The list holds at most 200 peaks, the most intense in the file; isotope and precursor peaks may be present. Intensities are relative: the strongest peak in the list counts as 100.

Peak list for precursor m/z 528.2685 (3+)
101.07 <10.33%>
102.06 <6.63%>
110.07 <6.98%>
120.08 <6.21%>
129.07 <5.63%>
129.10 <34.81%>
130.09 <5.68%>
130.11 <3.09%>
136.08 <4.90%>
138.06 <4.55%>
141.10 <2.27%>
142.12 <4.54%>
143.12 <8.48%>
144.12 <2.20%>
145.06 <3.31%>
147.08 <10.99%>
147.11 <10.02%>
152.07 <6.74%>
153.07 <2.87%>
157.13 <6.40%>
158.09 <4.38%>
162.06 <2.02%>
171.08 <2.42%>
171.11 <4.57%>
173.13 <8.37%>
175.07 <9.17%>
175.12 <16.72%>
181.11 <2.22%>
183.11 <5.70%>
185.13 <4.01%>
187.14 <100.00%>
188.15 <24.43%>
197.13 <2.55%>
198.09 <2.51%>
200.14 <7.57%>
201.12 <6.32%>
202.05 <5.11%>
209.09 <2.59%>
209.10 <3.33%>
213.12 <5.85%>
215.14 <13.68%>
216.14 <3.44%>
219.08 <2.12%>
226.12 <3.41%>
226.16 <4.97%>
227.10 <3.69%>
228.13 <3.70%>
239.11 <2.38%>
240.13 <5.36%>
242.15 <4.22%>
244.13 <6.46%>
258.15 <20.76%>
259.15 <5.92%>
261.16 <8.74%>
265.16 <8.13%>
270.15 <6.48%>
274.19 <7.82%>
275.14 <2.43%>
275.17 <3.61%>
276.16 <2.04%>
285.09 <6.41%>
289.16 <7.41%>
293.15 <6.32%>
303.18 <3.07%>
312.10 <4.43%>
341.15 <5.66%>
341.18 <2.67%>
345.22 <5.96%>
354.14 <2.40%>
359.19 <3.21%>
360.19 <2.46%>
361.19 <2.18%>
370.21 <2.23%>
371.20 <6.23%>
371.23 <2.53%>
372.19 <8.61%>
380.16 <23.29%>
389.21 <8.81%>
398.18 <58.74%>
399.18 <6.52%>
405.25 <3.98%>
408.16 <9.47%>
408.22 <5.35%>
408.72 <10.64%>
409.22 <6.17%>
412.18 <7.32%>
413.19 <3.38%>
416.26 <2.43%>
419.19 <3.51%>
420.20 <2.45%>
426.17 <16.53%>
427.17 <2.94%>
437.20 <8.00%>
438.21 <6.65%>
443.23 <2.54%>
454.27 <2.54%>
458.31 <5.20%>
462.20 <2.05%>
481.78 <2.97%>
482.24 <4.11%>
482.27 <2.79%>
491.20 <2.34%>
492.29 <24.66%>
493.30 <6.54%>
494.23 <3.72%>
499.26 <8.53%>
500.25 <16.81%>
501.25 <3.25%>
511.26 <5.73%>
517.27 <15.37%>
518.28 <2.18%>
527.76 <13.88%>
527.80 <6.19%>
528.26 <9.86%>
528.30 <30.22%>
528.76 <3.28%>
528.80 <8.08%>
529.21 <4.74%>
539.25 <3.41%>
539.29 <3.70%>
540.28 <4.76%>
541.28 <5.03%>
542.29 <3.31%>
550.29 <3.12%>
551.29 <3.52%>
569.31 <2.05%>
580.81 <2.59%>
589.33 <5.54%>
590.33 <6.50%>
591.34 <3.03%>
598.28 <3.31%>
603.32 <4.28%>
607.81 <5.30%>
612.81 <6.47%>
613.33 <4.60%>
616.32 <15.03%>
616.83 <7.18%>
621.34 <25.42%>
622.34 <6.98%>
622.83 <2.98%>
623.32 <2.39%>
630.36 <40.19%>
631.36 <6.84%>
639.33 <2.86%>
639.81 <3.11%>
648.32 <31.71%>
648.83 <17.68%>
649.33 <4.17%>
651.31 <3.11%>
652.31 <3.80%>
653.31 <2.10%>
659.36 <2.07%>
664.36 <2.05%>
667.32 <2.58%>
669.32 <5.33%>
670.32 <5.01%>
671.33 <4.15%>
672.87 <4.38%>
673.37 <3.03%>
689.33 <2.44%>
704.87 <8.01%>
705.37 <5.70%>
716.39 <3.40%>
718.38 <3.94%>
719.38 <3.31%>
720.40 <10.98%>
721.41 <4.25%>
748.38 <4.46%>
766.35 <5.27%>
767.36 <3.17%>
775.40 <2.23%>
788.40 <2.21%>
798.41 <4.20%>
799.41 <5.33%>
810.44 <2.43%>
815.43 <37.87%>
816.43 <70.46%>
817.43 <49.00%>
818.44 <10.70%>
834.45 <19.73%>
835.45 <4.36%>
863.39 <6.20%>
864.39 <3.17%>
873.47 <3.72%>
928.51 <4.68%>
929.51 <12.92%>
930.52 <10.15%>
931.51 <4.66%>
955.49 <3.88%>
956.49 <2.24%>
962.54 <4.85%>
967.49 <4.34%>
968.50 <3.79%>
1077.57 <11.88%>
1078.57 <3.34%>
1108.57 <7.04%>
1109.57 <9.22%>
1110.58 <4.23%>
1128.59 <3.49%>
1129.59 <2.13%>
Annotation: 816.43 is y7-H2O, 817.43 is y7-H2O iso1, 648.32 is y11^2, 621.34 is y5, 492.29 is y4, 834.45 is y7, 648.83 is y11^2 iso1, 175.12 is y1, 616.32 is y11-CH4SO^2, 1077.57 is y9, 147.08 is a2, 720.40 is y6, 818.44 is y7-H2O iso2, 408.72 is y7-H2O^2, 175.07 is b2, 499.26 is y13^3, 274.19 is y2, 616.83 is y11-CH4SO^2 iso1, 622.34 is y5 iso1, 102.06 is Imm-E, 493.30 is y4 iso1, 270.15 is b3-H2O, 612.81 is y10^2, 120.08 is Imm-F, 863.39 is b8, 409.22 is y7-H2O^2 iso1, 345.22 is y3, 962.54 is y8, 748.38 is y13^2, 158.09 is y1-NH3, 835.45 is y7 iso1, 603.32 is y5-H2O, 721.41 is y6 iso1, 649.33 is y11^2 iso2, 539.29 is y9^2, 419.19 is SIAM(+15.99) internal, 716.39 is y13-CH4SO^2, 1078.57 is y9 iso1, 359.19 is b4, 864.39 is b8 iso1, 639.81 is y11-NH3^2, 481.78 is y8^2, 482.27 is y8^2 iso1, 341.18 is b4-H2O, 580.81 is y10-CH4SO^2, 462.20 is AM(+15.99)DK internal
Interpretation: SSIAM(+15.99)DKNVEFAVR, probability 0.99
PTMs: oxidation on M5
Monoisotopic mass: 1581.7821 Da
Bonds covered: 13 of 13
Neutral mass: 1581.784 Da

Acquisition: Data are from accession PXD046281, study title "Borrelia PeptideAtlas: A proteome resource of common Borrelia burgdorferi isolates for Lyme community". The sample was obtained from Borreliella burgdorferi. Recorded for this sample: run type: fraction series; strain: B31-5A4; extract: total proteome, high pH reversed-phase fractionation; fraction: fraction 2.